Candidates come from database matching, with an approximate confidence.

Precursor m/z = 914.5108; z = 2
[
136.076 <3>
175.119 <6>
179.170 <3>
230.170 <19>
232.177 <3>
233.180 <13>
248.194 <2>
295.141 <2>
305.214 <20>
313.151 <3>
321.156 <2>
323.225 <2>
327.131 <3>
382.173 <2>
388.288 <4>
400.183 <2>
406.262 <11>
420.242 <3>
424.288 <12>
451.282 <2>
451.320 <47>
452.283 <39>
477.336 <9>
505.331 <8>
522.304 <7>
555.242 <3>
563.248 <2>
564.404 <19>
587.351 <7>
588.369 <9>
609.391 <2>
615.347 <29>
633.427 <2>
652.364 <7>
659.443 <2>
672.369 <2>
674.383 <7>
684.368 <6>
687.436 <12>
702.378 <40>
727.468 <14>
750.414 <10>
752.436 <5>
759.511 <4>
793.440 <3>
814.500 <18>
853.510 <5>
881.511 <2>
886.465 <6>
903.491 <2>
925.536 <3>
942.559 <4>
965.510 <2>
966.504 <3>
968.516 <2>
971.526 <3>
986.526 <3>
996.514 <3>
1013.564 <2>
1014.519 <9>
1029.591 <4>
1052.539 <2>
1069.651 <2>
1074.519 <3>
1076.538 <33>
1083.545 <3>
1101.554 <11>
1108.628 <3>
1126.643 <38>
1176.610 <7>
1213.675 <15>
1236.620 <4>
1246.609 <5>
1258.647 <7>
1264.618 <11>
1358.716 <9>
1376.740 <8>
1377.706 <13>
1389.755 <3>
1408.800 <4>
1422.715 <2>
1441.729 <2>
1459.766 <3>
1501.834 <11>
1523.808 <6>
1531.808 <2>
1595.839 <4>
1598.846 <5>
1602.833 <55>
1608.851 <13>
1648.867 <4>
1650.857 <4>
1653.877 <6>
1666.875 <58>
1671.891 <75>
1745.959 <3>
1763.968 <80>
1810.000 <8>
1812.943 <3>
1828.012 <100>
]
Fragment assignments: 451.320: y1 +K[+304.2071]; 564.404: y2 +L; 727.468: y3 +Y; 814.500: y4 +S; 942.559: y5 +Q; 1029.591: y6 +S; 1126.643: y7 +P; 1213.675: y8 +S; 1376.740: y9 +Y; 452.283: b1 +[+304.2071]-F; 615.347: b2 +Y; 702.378: b3 +S; 886.465: b5 +PS; 1014.519: b6 +Q; 1101.554: b7 +S; 1264.618: b8 +Y; 1377.706: b9 +L; 925.536: y5-NH3; 1108.628: y7-H2O; 1358.716: y9-H2O; 684.368: b3-H2O; 996.514: b6-H2O; 1083.545: b7-H2O; 1246.609: b8-H2O; 424.288: a1; 587.351: a2; 674.383: a3; 986.526: a6; 1236.620: a8; 1828.012: parent; 295.141: PSQ-H2O internal; 313.151: PSQ internal; 400.183: SPSQ internal; 563.248: PSQSY internal; 136.076: imm. Y; 305.214: whole tag
ID: [+304.2071]-FYSPSQSYLK[+304.2071] 70% / [+304.2071]-FYSPSQSYIK[+304.2071] 30%

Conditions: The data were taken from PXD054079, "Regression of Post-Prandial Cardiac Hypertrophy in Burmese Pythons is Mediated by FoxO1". The analysed material came from Python bivittatus. Sample conditions: material: heart ventricle tissue; mixed: pooled feeding timepoints (TMT multiplex). The proteins underwent trypsin digestion. The instrument used was Q Exactive HF-X. Fragment m/z values are singly charged equivalents where a charge could be assigned, and as recorded otherwise.